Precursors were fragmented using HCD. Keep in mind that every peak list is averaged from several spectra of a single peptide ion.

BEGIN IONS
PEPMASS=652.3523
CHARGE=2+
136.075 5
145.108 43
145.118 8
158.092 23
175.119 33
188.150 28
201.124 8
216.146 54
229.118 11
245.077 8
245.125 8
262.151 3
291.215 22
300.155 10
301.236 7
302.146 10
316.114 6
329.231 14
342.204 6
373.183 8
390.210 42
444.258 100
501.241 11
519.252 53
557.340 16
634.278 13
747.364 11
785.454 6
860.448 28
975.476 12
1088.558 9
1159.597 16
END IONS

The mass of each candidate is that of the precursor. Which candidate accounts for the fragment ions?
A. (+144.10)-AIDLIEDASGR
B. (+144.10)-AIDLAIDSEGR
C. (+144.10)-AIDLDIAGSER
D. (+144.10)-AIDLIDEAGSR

Best fit: D

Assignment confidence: 99%
Identified fragments:
145.11,cleaved tag
158.09,y1-NH3+
175.12,y1+
188.15,a1+
201.12,int ID-CO
216.15,b1+
229.12,int ID
245.08,int DE
245.13,y2-NH3+
262.15,y2+
301.24,a2+
302.15,y3-NH3+
316.11,int DEA
329.23,b2+
342.20,int IDL
373.18,y4-NH3+
390.21,y4+
444.26,b3+
501.24,y5-H2O+
519.25,y5+
557.34,b4+
634.28,y6+
747.36,y7+
785.45,b6+
860.45,y8+
975.48,y9+
1088.56,y10+